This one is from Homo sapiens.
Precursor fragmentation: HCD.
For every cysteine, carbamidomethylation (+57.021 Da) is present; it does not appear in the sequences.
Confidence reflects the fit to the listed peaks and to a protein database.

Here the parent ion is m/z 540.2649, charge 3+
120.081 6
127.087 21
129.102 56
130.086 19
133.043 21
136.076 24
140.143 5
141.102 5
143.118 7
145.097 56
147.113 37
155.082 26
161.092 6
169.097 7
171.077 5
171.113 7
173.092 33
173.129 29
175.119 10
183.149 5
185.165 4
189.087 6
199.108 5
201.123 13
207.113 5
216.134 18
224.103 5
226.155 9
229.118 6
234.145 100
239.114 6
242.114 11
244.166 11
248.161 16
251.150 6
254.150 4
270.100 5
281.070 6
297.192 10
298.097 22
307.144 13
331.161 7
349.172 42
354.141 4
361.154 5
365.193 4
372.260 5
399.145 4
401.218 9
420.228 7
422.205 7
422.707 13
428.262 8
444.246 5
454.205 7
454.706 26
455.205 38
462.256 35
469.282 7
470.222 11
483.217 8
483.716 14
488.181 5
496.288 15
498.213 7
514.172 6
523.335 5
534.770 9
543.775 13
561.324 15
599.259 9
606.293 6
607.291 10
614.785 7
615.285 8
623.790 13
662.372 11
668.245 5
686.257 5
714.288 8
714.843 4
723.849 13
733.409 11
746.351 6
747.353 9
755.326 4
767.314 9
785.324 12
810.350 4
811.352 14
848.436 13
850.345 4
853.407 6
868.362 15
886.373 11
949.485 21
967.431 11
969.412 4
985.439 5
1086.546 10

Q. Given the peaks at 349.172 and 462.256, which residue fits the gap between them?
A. The gap equals 113.084 and corresponds to leucine or isoleucine (L/I), which has a residue mass of 113.084.

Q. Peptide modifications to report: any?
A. None.

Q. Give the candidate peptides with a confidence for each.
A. {"ATSLCHTDATVIDSK": "high"}

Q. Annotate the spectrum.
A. y1 at 147.113 | y2 at 234.145 | y3 at 349.172 | y4 at 462.256 | y5 at 561.324 | y6 at 662.372 | y7 at 733.409 | y8 at 848.436 | y9 at 949.485 | y10 at 1086.546 | y10++ at 543.775 | y11++ at 623.790 | y13++ at 723.849 | b2 at 173.092 | b8 at 886.373 | y1-H2O at 129.102 | y1-NH3 at 130.086 | y2-H2O at 216.134 | y3-H2O at 331.161 | y4-H2O at 444.246 | y10-H2O++ at 534.770 | y11-H2O++ at 614.785 | y13-H2O++ at 714.843 | b2-H2O at 155.082 | b3-H2O at 242.114 | b8-H2O at 868.362 | a2 at 145.097 | internal TS-CO at 161.092 | internal TS-H2O at 171.077 | internal SL-CO at 173.129 | internal TS at 189.087 | internal SL at 201.123 | internal ID at 229.118 | internal HT at 239.114 | internal CH-CO at 270.100 | internal CH at 298.097 | internal HTD at 354.141 | internal SLC at 361.154 | internal CHT at 399.145 | internal SLCH at 498.213 | internal CHTD at 514.172 | immonium C(cam) at 133.043 | y11-H2O++ M+1 at 615.285

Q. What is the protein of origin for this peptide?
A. All-trans-retinol dehydrogenase [NAD(+)] ADH4 (ADH4, P08319), residues 43 to 57.